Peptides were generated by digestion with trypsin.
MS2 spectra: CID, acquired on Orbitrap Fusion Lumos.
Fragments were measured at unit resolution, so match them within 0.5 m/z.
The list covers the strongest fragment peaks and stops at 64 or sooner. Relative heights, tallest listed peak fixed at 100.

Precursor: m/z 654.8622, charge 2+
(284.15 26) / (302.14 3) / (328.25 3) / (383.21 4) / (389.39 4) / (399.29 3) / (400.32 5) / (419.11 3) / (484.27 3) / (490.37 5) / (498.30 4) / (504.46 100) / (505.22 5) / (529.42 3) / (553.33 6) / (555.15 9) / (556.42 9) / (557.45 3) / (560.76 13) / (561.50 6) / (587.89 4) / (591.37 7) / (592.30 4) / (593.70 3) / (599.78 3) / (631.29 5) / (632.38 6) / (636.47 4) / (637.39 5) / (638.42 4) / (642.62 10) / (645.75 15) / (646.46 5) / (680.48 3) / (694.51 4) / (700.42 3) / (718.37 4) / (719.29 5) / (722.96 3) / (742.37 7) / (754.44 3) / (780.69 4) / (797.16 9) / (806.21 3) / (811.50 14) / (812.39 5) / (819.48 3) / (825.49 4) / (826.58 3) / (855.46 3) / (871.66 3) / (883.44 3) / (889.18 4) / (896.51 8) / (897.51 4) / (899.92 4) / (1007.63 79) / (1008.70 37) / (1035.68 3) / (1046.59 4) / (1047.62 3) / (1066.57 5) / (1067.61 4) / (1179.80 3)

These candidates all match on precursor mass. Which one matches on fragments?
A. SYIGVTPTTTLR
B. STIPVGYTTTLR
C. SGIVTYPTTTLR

(B)

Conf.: 0.99
Peak identities:
  389.39 y3
  490.37 y4
  591.37 y5
  754.44 y6
  811.50 y7
  1007.63 y9
  504.46 y9++
  560.76 y10++
  302.14 b3
  399.29 b4
  498.30 b5
  718.37 b7
  819.48 b8
  284.15 b3-H2O
  700.42 b7-H2O
  645.75 precursor-H2O++
  592.30 y5 isotope
  812.39 y7 isotope
  1008.70 y9 isotope